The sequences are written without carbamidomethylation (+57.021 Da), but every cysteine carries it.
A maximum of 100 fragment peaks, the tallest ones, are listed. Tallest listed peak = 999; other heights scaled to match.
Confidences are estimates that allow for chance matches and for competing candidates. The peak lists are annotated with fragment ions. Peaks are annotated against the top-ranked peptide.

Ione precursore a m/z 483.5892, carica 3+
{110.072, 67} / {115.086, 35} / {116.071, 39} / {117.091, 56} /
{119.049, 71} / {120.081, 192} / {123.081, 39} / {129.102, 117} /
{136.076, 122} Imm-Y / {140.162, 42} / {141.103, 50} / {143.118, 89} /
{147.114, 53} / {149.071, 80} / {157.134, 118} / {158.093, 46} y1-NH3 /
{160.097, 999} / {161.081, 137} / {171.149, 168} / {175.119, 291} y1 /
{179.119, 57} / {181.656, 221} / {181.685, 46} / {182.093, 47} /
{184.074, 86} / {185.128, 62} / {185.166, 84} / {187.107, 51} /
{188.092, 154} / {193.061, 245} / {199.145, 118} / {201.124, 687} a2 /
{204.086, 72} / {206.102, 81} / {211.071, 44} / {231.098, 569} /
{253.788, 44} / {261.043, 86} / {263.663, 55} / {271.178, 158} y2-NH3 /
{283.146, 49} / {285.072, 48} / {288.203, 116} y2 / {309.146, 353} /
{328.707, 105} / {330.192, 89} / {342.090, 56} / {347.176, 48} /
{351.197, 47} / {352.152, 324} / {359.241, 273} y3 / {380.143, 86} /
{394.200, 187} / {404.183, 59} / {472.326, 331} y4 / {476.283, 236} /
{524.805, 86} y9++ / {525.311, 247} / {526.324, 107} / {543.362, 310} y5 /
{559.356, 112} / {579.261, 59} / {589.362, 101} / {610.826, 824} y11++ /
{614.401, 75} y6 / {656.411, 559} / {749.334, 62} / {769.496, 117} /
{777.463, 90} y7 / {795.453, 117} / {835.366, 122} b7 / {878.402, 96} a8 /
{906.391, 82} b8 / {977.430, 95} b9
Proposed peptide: DLGDRDYAALALR, very strong, 99%
Formula: C62H101N19O21; Calculated monoisotopic mass: 1447.7419 Da; Mass error: +2.6 ppm; Cleavages seen: 9 of 12; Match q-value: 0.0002; Protein: Conserved protein (Rv0074, O53619); Protein positions: 117-129; Species: Mycobacterium tuberculosis; Precursor neutral mass: 1447.746 Da

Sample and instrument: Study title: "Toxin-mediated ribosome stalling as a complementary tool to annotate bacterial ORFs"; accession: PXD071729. The sample was sourced from Mycobacterium tuberculosis H37Rv. Digestion protease: trypsin. Source instrument: Orbitrap Eclipse.